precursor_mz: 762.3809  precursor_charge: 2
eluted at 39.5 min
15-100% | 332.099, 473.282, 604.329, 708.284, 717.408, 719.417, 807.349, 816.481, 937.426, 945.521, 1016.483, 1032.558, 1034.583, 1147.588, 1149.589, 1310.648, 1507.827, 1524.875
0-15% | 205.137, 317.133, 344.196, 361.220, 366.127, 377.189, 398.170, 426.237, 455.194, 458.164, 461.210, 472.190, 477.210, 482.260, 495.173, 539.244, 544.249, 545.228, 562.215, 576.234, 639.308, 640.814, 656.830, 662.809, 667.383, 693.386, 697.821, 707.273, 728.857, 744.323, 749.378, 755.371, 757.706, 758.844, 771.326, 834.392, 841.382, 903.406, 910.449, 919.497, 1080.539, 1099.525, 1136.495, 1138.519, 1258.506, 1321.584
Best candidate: NVYDSEVLMGQLR (high, 99%)
Modified residues: none | Molecular formula: C65H106N18O22S | Theoretical neutral mass: 1522.7450 Da | Precursor error: +1.5 ppm | Matched intensity: 47% | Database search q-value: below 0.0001 | Taxon: Flavobacterium johnsoniae | Observed mass: 1522.747 Da
Identified fragments: y4 at 473.282, y5 +M at 604.329, y6 +L at 717.408, y7 +V at 816.481, y8 +E at 945.521, y9 +S at 1032.558, y10 +D at 1147.588, y11 +Y at 1310.648, b3 +NVY at 377.189, b6 +DSE at 708.284, b7 +V at 807.349, b5-NH3 at 562.215, b8-NH3 at 903.406, int YDSE at 495.173

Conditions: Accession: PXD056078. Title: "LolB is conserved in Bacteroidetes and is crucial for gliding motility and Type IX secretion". The sample originates from Flavobacterium johnsoniae. For digestion, trypsin was used. What were the spectra measured on? timsTOF Pro.